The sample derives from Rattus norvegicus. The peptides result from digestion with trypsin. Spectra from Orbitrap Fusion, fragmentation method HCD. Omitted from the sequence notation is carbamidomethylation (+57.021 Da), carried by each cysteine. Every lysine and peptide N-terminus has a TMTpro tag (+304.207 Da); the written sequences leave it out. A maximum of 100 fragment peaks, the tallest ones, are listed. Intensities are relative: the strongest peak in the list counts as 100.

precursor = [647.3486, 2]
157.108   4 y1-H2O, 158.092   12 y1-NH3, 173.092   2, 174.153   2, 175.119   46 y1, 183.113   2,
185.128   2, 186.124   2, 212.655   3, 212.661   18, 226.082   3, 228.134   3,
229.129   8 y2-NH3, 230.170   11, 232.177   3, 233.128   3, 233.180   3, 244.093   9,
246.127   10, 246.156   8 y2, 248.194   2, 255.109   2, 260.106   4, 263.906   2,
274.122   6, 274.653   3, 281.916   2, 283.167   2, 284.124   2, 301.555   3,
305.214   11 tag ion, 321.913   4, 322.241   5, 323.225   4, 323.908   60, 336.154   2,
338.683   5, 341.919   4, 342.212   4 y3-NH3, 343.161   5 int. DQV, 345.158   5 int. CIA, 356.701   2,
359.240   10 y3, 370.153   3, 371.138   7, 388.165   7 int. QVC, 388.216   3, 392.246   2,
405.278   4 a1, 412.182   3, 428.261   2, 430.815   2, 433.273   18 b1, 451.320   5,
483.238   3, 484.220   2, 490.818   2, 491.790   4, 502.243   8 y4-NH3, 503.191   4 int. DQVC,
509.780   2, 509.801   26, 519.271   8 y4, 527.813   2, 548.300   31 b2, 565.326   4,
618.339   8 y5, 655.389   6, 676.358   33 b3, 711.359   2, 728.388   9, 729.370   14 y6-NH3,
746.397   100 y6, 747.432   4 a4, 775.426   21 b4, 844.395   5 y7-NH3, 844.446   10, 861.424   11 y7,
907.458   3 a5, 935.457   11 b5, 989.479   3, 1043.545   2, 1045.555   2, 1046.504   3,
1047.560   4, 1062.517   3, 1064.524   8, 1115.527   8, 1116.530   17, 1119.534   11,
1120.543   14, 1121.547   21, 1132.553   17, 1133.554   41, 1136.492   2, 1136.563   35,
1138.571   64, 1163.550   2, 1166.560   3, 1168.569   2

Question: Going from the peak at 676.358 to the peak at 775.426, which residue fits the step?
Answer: Observed 99.068, residue mass 99.068, matched to valine (V).

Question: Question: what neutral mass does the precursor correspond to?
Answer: The expression (m/z − 1.00728) × 2 evaluates to 1292.683 Da.

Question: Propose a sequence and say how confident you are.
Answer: {"QDQVCIAR": "99%"}

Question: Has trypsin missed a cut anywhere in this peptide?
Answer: Missed cleavages: none.

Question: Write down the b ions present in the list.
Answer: b1, b2, b3, b4 and b5.

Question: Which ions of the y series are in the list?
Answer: y1, y2, y3, y4, y5, y6 and y7.